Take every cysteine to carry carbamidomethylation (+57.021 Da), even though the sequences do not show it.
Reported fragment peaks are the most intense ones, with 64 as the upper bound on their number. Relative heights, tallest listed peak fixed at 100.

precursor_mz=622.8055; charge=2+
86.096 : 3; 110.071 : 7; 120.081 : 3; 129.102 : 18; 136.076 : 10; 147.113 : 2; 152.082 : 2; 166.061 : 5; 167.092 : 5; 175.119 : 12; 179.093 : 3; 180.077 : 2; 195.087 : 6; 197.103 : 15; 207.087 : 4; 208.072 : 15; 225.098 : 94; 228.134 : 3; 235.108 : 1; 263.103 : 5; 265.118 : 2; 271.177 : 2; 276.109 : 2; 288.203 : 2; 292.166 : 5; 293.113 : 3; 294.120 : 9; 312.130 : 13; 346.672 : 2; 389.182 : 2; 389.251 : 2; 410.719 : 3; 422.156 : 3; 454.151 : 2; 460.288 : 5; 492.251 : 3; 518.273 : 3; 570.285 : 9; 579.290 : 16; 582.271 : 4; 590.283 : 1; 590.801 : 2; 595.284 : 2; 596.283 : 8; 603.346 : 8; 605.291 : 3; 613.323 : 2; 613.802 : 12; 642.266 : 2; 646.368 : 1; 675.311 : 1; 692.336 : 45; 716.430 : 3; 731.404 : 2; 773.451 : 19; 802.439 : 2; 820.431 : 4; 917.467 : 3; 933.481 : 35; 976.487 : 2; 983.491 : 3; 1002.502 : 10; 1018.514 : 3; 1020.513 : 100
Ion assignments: 175.119 y1; 288.203 y2; 389.251 y3; 460.288 y4; 603.346 y5; 716.430 y6; 773.451 y7; 933.481 y8; 1020.513 y9; 579.290 y10^2; 225.098 b2; 312.130 b3; 642.266 b6; 271.177 y2-NH3; 1002.502 y9-H2O; 570.285 y10-H2O^2; 207.087 b2-H2O; 294.120 b3-H2O; 454.151 b4-H2O; 197.103 a2; 613.802 prec-H2O^2; 86.096 Imm-L/I; 110.071 Imm-H
Sequence: SHSCGLE[+14.0157]ATLR, highly likely, 90%
Modified residues: methylation on E7
Precursor error: -1.2 ppm
Bonds covered: 10 of 10
Precursor neutral mass: 1243.596 Da
Residues whose order the peaks leave open: none

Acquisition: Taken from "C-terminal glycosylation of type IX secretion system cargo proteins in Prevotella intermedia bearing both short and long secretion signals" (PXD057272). Species of origin: Prevotella intermedia ATCC 25611 = DSM 20706. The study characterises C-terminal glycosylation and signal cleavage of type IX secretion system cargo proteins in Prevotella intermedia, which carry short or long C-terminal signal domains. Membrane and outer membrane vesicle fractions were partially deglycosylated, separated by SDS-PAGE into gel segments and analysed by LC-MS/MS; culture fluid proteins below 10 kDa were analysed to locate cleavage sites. Sample details: strain: ATCC 25611; medium: brain-heart infusion and tryptic soy broth with hemin, vitamin K and cysteine; time: 24 h growth. Protein digestion was performed with trypsin. Run on Orbitrap Fusion Lumos.